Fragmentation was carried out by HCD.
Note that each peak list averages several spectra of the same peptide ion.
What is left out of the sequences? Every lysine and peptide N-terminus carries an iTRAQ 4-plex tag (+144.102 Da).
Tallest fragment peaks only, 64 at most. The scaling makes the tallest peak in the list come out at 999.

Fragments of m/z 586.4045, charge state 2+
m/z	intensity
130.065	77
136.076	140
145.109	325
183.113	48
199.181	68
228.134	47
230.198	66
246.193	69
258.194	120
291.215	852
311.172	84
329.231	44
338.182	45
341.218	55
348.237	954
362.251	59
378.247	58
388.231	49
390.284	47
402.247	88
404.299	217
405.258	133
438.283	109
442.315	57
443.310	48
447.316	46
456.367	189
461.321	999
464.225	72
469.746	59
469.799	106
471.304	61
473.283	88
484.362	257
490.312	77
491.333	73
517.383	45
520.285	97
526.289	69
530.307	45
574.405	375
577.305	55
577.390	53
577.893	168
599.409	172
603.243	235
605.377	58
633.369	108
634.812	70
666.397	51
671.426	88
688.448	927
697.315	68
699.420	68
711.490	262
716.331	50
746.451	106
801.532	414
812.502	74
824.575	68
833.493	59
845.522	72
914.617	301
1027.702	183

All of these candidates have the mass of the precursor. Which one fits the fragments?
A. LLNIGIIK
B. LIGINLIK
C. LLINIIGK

C

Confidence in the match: confident, 99%
Peak labels: 145.109 -> intact tag; 228.134 -> int(IN); 230.198 -> a1; 258.194 -> b1; 291.215 -> y1; 341.218 -> int(LIN); 348.237 -> y2; 443.310 -> y3-H2O; 456.367 -> a3; 461.321 -> y3; 484.362 -> b3; 574.405 -> y4; 577.893 -> prec-NH3 2+; 671.426 -> y5-NH3; 688.448 -> y5; 711.490 -> b5; 801.532 -> y6; 824.575 -> b6; 914.617 -> y7